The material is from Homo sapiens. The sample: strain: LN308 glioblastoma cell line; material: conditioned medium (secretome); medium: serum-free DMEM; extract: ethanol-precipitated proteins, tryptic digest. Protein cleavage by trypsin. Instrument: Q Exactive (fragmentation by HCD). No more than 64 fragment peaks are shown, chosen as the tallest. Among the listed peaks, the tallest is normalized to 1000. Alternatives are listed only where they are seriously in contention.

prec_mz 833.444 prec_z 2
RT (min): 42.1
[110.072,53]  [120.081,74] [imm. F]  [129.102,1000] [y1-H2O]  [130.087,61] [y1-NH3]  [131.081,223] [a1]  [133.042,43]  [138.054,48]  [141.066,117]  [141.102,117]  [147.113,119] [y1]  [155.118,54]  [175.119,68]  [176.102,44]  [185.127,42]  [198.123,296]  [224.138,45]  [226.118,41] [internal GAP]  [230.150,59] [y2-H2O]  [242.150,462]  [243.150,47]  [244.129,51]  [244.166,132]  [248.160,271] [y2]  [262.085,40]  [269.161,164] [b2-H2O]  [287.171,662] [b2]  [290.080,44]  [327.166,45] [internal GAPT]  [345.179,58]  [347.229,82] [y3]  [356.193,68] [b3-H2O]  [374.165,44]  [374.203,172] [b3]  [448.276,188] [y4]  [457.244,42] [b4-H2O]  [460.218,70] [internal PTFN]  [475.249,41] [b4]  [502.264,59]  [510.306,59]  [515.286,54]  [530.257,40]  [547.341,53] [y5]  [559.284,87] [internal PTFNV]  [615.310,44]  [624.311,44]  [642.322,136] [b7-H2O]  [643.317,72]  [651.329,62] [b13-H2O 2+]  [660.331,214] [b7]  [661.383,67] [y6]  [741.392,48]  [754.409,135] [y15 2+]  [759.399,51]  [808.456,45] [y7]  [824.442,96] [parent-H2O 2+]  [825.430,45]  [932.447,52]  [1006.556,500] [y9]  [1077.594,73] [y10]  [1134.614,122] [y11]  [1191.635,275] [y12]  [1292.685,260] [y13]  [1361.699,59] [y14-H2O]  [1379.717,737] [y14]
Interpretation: (+57.02)-TKSTGGAPTFNVTVTK (probable)
Modified residues: carbamidomethylation on the N-terminus
Molecular formula: C72H120N20O25
Intensity explained: 73%
Bond coverage: 14 of 15
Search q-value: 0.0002
Protein's organism: Homo sapiens
Precursor neutral mass: 1664.873 Da
Order taken from the database: P8-T9